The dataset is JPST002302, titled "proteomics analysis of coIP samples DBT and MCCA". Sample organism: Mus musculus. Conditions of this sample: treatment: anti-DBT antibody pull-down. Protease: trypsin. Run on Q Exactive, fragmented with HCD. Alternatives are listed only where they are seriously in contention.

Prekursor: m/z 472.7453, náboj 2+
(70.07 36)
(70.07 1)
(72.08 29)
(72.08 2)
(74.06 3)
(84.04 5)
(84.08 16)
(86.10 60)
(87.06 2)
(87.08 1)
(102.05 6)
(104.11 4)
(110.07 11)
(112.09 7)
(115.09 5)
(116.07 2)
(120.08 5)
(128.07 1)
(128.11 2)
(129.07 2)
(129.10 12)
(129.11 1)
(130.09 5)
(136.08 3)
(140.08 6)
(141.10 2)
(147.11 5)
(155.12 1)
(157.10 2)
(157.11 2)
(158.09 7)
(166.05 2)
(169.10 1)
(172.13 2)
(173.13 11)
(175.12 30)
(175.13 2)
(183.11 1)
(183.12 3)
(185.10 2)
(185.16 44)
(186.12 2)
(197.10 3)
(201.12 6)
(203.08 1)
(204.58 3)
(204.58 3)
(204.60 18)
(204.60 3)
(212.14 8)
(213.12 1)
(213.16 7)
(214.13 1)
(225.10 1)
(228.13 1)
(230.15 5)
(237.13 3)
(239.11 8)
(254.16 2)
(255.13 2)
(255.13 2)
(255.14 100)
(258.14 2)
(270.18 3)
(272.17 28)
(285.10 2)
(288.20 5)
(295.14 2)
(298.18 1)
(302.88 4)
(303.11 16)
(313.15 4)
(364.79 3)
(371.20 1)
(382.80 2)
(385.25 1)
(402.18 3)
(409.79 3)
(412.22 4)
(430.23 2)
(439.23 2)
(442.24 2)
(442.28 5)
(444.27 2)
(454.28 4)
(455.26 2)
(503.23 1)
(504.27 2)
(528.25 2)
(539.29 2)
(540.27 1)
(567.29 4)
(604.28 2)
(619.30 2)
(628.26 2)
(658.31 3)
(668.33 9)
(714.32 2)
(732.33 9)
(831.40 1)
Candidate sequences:
1. LVGATTVHM[Oxidation], probability 0.99
Molecular formula: C40H69N11O13S
Mass error: -3.9 ppm
Share of listed intensity explained: 33%
Bond coverage: 8 of 8
Taxon: Mus musculus
Measured neutral mass: 943.476 Da
Stretches of unproven order: none
Assigned peaks: immonium L/I (86.10) | a2+ (185.16) | immonium V (72.08) | y2+ (303.11) | immonium H (110.07) | y7+ (732.33) | y7-CH4SO+ (668.33) | y2-CH4SO+ (239.11) | b2+ (213.16) | y1-CH4SO+ (102.05) | y3+ (402.18) | b3+ (270.18) | immonium T (74.06) | y1+ (166.05) | y7-H2O+ (714.32) | y5+ (604.28) | y4-CH4SO+ (439.23) | y2-H2O+ (285.10) | y8+ (831.40) | y5-CH4SO+ (540.27) | internal VGA (228.13) | y4+ (503.23)